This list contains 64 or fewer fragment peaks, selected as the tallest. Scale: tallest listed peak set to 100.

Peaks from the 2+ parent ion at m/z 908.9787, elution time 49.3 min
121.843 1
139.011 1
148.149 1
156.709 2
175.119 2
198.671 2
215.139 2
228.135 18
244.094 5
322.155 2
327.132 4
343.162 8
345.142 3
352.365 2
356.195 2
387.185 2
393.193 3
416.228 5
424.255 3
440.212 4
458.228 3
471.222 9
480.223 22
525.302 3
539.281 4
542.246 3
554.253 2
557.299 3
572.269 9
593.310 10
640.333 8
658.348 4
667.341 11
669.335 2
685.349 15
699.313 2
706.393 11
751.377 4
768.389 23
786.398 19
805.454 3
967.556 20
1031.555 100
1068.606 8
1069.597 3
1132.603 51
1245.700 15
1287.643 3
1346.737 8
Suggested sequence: GAVQDTLTPEVLLSAM(ox)R - 0.99
Modified residues: oxidation on M16; Calculated mass: 1815.9400 Da; Error: +1.5 ppm; Backbone bonds with an ion: 13 of 16; Species: Homo sapiens
Peak labels: 175.119 = y1; 322.155 = y2; 393.193 = y3; 480.223 = y4; 593.310 = y5; 706.393 = y6; 805.454 = y7; 1031.555 = y9; 1132.603 = y10; 1245.700 = y11; 1346.737 = y12; 228.135 = b3; 356.195 = b4; 471.222 = b5; 572.269 = b6; 685.349 = b7; 786.398 = b8; 416.228 = y4-CH4SO; 967.556 = y9-CH4SO; 1068.606 = y10-CH4SO; 554.253 = b6-H2O; 667.341 = b7-H2O; 768.389 = b8-H2O; 215.139 = internal-TL; 244.094 = internal-QD; 327.132 = internal-QDT-H2O; 343.162 = internal-VQD; 345.142 = internal-QDT; 458.228 = internal-QDTL

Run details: Derived from Homo sapiens. Cleaved with trypsin. These are HCD spectra.